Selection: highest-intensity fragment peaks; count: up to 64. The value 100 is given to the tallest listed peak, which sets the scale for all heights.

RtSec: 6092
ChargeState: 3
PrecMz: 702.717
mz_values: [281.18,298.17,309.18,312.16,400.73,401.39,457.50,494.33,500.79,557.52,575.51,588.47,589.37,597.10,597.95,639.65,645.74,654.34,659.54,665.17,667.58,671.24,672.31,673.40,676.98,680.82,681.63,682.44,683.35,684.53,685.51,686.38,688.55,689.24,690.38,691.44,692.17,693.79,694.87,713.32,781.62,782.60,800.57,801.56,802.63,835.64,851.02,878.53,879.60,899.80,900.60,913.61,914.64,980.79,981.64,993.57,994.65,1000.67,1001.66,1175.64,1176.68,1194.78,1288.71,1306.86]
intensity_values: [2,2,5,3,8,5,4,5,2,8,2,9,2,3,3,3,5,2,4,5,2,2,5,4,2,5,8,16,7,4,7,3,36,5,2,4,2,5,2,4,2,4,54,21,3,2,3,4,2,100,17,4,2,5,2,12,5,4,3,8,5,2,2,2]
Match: [Carbamyl]-AGHPYIPVDLSIPSERIAK
Confidence in the match: likely
Other contenders: none in contention
Interpreted peaks: 800.57 y7+; 400.73 y7++; 913.61 y8+; 1000.67 y9+; 500.79 y9++; 557.52 y10++; 851.02 y15++; 899.80 y16++; 309.18 b3+; 682.44 b6+; 878.53 b8+; 993.57 b9+; 1306.86 b12+; 980.79 b18++; 685.51 y6-H2O+; 782.60 y7-H2O+; 1175.64 b11-H2O+; 588.47 b11-H2O++; 281.18 a3+; 683.35 b6+ 13C; 686.38 y6-H2O+ 13C; 801.56 y7+ 13C; 879.60 b8+ 13C; 914.64 y8+ 13C; 994.65 b9+ 13C; 1001.66 y9+ 13C; 1176.68 b11-H2O+ 13C

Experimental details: The sample is from Bacillus subtilis subsp. subtilis str. 168. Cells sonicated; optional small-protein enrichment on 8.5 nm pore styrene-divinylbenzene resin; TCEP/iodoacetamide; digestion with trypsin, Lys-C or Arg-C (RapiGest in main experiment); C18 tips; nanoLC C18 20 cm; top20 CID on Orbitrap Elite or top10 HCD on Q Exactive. Conditions of this sample: strain: 168 trp+; material: cells; extract: Lys-C digest; method: LTQ Orbitrap Elite, CID. The peptides come from proteins digested with trypsin. Fragmentation technique: CID. Fragment masses are of low resolution, good to about 0.5 m/z.